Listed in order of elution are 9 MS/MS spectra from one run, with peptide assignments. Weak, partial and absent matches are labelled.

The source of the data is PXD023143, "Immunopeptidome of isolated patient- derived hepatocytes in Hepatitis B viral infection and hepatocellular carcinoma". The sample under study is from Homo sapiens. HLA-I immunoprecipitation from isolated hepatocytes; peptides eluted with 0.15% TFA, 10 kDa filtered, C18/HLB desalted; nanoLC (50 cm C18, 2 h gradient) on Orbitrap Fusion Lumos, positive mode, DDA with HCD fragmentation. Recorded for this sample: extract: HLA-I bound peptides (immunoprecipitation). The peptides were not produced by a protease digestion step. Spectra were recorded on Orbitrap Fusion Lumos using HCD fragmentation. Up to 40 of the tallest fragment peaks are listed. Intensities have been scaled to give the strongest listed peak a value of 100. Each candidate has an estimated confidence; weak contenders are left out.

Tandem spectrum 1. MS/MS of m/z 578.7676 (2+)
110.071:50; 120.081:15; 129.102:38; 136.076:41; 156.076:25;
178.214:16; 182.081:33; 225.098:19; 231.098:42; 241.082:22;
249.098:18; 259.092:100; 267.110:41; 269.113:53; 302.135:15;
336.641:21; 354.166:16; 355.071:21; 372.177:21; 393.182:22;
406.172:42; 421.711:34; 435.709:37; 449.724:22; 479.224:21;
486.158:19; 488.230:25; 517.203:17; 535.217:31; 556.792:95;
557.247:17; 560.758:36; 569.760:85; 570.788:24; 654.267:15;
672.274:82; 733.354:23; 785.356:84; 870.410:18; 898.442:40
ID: EEILHEHSY, 99%
PTMs: none
Elemental formula: C51H73N13O18
Mass error: +0.9 ppm
Identified fragments: 110.071 = Imm-H | 136.076 = Imm-Y | 182.081 = y1 | 225.098 = int. HS | 231.098 = a2 | 241.082 = b2-H2O | 249.098 = int. HE-H2O | 259.092 = b2 | 267.110 = int. HE | 269.113 = y2 | 336.641 = y5++ | 354.166 = b3-H2O | 372.177 = b3 | 393.182 = y6++ | 406.172 = y3 | 435.709 = b7-H2O++ | 449.724 = y7++ | 479.224 = b8-H2O++ | 488.230 = b8++ | 517.203 = y4-H2O | 535.217 = y4 | 569.760 = precursor-H2O++ | 654.267 = y5-H2O | 672.274 = y5 | 733.354 = b6-H2O | 785.356 = y6 | 870.410 = b7-H2O | 898.442 = y7

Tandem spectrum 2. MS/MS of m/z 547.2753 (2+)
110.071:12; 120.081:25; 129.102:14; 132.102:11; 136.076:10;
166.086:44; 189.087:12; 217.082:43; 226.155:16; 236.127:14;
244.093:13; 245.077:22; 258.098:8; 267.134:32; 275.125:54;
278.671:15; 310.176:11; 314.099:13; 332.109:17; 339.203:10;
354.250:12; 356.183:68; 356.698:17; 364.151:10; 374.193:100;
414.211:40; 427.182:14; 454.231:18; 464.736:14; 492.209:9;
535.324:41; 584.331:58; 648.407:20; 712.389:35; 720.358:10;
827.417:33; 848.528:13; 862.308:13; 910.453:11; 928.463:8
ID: HHVPIQDTF, 99%
PTMs: none
Elemental formula: C50H72N14O14
Mass error: +0.7 ppm
Identified fragments: 110.071 = Imm-H | 120.081 = Imm-F | 166.086 = y1 | 189.087 = int. DT-CO | 217.082 = int. DT | 236.127 = b4++ | 244.093 = int. QD | 267.134 = y2 | 275.125 = b2 | 339.203 = int. PIQ | 356.183 = b3-H2O | 356.698 = b6++ | 364.151 = y3-H2O | 374.193 = b3 | 414.211 = b7++ | 454.231 = int. PIQD | 464.736 = b8++ | 492.209 = y4-H2O | 584.331 = b5 | 712.389 = b6 | 720.358 = y6 | 827.417 = b7 | 910.453 = b8-H2O | 928.463 = b8
Apparently also in the isolation window: DESIIPKKY [z=2] - 245.077 = b2 | 310.176 = y2 | 332.109 = b3 | 535.324 = y4 | 648.407 = y5 | 848.528 = y7

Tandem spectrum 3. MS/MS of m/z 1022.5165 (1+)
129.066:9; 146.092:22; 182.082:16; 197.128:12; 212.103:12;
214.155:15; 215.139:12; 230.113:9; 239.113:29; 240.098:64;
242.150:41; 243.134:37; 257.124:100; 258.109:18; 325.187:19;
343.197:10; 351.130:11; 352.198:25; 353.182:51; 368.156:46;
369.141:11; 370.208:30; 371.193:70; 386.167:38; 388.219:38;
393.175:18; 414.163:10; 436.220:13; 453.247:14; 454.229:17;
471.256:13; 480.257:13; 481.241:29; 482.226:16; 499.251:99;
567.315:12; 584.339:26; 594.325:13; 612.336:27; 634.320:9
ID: IEQQIQTY, 98%
PTMs: none
Elemental formula: C45H71N11O16
Mass error: +1.2 ppm
Identified fragments: 182.082 = y1 | 215.139 = a2 | 243.134 = b2 | 343.197 = a3 | 368.156 = int. EQQ-H2O | 370.208 = int. QQI | 371.193 = b3 | 386.167 = int. EQQ | 393.175 = y3-H2O | 471.256 = a4 | 481.241 = b4-H2O | 482.226 = b4-NH3 | 499.251 = b4 | 584.339 = a5 | 594.325 = b5-H2O | 612.336 = b5 | 634.320 = y5-H2O

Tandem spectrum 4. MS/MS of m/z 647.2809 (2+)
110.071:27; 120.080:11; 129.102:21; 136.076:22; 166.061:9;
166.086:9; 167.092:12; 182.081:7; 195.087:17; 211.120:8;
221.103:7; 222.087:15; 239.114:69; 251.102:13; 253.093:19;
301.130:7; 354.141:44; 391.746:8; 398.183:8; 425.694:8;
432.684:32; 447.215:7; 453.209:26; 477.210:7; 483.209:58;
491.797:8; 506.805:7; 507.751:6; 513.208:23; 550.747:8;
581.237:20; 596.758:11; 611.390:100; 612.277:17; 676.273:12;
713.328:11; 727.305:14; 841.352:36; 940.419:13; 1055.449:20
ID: THDVPYHDYF, 99%
PTMs: none
Elemental formula: C61H76N14O18
Mass error: +0.8 ppm
Identified fragments: 110.071 = Imm-H | 120.080 = Imm-F | 136.076 = Imm-Y | 166.086 = y1 | 211.120 = a2 | 221.103 = b2-H2O | 239.114 = b2 | 253.093 = int. HD | 301.130 = int. YH | 354.141 = b3 | 398.183 = int. PYH | 425.694 = b7++ | 453.209 = b4 | 483.209 = b8++ | 513.208 = int. PYHD | 581.237 = y4 | 596.758 = y9++ | 676.273 = int. PYHDY | 713.328 = b6 | 841.352 = y6 | 940.419 = y7 | 1055.449 = y8

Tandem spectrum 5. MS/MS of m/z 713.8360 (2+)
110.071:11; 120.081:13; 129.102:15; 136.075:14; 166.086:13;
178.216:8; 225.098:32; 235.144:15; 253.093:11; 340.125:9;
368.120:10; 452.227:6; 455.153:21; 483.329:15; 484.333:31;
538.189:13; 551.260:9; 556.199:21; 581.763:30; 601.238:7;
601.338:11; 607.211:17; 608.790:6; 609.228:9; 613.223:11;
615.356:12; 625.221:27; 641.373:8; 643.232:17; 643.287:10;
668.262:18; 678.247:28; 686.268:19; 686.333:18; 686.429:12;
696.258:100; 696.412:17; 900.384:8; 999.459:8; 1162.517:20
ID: VYKEHFQDDVF, 60%
Identified fragments: 110.071 = Imm-H | 120.081 = Imm-F | 136.075 = Imm-Y | 166.086 = y1 | 235.144 = a2 | 581.763 = b9++ | 1162.517 = b9

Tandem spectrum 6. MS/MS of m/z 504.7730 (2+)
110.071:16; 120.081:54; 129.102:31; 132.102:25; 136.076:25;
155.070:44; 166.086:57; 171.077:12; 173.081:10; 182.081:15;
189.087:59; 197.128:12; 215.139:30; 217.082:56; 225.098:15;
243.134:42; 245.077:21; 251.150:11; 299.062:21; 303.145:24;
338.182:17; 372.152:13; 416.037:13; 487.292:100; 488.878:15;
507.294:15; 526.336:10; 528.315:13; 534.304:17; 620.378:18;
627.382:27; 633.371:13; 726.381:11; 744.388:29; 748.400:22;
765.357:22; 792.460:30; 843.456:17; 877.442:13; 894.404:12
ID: SETALKNVF, 99%
PTMs: none
Elemental formula: C45H73N11O15
Mass error: +2.7 ppm
Identified fragments: 120.081 = Imm-F | 166.086 = y1 | 189.087 = a2 | 217.082 = b2 | 507.294 = y4 | 620.378 = y5 | 726.381 = b7-H2O | 744.388 = b7 | 792.460 = y7 | 843.456 = b8

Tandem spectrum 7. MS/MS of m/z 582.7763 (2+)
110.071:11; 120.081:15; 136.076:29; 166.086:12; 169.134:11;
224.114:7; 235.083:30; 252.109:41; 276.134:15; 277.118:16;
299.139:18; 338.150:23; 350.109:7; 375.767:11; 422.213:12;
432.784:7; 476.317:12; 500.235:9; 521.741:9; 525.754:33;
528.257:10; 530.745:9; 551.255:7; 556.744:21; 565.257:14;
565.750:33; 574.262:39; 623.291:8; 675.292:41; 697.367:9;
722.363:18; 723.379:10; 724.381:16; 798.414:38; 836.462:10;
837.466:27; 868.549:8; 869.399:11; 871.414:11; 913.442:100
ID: NHDTFRVEF, 99%
PTMs: none
Elemental formula: C52H73N15O16
Mass error: +1.8 ppm
Identified fragments: 110.071 = Imm-H | 120.081 = Imm-F | 166.086 = y1 | 224.114 = a2 | 235.083 = b2-NH3 | 252.109 = b2 | 277.118 = y2-H2O | 350.109 = b3-NH3 | 500.235 = b8++ | 525.754 = y8++ | 574.262 = precursor-NH3++ | 697.367 = y5 | 798.414 = y6 | 913.442 = y7

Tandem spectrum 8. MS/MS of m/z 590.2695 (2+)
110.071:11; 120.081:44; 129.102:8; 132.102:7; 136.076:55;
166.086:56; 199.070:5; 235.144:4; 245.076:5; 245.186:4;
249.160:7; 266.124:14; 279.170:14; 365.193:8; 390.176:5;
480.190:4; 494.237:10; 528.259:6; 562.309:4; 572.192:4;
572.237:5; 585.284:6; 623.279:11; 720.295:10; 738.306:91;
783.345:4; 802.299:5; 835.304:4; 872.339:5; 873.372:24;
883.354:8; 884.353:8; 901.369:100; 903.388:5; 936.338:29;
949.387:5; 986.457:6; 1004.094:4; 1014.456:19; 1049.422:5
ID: HQVEEDYLF, 99%
PTMs: none
Elemental formula: C54H74N12O18
Mass error: +0.0 ppm
Identified fragments: 110.071 = Imm-H | 120.081 = Imm-F | 136.076 = Imm-Y | 166.086 = y1 | 245.076 = int. ED | 266.124 = b2 | 279.170 = y2 | 365.193 = b3 | 494.237 = b4 | 623.279 = b5 | 720.295 = b6-H2O | 738.306 = b6 | 873.372 = a7 | 883.354 = b7-H2O | 884.353 = b7-H2O isotope | 901.369 = b7 | 986.457 = a8 | 1014.456 = b8

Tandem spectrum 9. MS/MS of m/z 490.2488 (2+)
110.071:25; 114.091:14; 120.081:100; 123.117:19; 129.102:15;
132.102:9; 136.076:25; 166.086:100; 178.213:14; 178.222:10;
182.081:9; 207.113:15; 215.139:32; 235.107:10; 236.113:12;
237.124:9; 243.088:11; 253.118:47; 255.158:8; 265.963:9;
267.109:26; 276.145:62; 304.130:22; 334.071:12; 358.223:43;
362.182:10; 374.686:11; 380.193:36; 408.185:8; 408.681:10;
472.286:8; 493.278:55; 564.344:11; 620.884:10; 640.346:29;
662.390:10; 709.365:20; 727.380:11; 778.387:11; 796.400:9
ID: HELIFSSF, 99%
PTMs: none
Elemental formula: C47H66N10O13
Mass error: +2.0 ppm
Identified fragments: 110.071 = Imm-H | 120.081 = Imm-F | 166.086 = y1 | 235.107 = y2-H2O | 253.118 = y2 | 267.109 = b2 | 362.182 = b3-H2O | 380.193 = b3 | 493.278 = b4 | 640.346 = b5 | 709.365 = b6-H2O | 727.380 = b6 | 796.400 = b7-H2O